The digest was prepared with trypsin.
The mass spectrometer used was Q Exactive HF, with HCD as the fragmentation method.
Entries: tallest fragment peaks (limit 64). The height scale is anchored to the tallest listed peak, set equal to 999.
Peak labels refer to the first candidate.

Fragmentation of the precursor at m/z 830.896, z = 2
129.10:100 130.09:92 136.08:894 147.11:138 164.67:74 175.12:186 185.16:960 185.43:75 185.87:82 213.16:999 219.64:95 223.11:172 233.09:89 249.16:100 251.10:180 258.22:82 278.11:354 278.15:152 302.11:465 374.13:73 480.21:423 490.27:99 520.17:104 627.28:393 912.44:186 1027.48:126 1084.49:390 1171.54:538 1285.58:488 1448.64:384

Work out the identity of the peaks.
129.10 is y1-H2O; 130.09 is y1-NH3; 136.08 is Y immonium; 147.11 is y1; 185.16 is a2; 213.16 is b2; 278.11 is YN internal; 278.15 is y2; 374.13 is NSGD internal; 480.21 is y4; 490.27 is b4; 627.28 is y5; 912.44 is y8; 1027.48 is y9; 1084.49 is y10; 1171.54 is y11; 1285.58 is y12; 1448.64 is y13

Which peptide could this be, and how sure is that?
VLYNSGDTALFSDMK, 0.99

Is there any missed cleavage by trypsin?
No, none.

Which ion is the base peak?
m/z 213.16 is labelled b2, which refers to the first 2 residues (VL), charge 1+.